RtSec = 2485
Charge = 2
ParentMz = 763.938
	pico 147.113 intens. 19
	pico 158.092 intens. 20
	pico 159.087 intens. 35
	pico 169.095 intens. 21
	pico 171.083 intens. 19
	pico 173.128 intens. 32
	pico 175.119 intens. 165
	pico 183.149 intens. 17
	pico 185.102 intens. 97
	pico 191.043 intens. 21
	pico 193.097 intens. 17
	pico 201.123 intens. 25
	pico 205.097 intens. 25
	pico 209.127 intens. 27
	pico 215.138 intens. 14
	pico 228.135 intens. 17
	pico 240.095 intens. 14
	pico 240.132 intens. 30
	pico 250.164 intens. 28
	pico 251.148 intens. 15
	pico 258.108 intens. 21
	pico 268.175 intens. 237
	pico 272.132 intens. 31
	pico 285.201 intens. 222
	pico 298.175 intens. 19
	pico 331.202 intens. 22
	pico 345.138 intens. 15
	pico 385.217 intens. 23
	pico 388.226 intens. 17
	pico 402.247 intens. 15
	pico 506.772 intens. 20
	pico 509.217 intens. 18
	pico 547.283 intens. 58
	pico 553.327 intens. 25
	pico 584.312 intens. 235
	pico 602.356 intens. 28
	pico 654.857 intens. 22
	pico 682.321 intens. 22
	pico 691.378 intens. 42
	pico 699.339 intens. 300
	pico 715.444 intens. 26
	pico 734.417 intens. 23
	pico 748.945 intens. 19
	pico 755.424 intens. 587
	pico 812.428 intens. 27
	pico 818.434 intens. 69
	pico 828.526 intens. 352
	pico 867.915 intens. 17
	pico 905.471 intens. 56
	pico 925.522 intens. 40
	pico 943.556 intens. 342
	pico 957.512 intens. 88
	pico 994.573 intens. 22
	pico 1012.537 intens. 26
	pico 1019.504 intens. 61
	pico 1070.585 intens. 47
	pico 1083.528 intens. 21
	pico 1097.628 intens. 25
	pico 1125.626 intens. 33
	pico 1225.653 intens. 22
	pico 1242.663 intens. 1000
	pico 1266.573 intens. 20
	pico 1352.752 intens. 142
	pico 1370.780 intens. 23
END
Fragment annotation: y(11) = 1242.663; prec-NH3^2+ = 755.424; y(7) = 828.526; y(8) = 943.556; b(6) = 699.339; b(2)-NH3 = 268.175; b(5) = 584.312; b(2) = 285.201; y(1) = 175.119; b(12) = 1352.752; y(12)-NH3^2+ = 691.378; b(10) = 1125.626; int. IS-CO = 173.128; y(2)-NH3 = 272.132; y(5) = 602.356; b(7) = 812.428; y(6) = 715.444; b(9) = 1012.537; int. IS = 201.123; a(10) = 1097.628; y(3)-NH3 = 385.217; y(11)-NH3 = 1225.653; b(6)-NH3 = 682.321; b(9)^2+ = 506.772; y(1)-NH3 = 158.092; int. LN = 228.135; y(3) = 402.247
Suggested sequence: KRPSDDLISLLNR
Confidence: 0.99
Share of listed intensity explained: 78%
Cleavages seen: 8 of 12
Observed mass: 1525.861 Da
Cleavage: one end was not made by the enzyme
Order not fixed by the main ion series: K1-R2, P3-D5, L11-N12

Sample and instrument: Sample from Arabidopsis thaliana. The digestion used trypsin.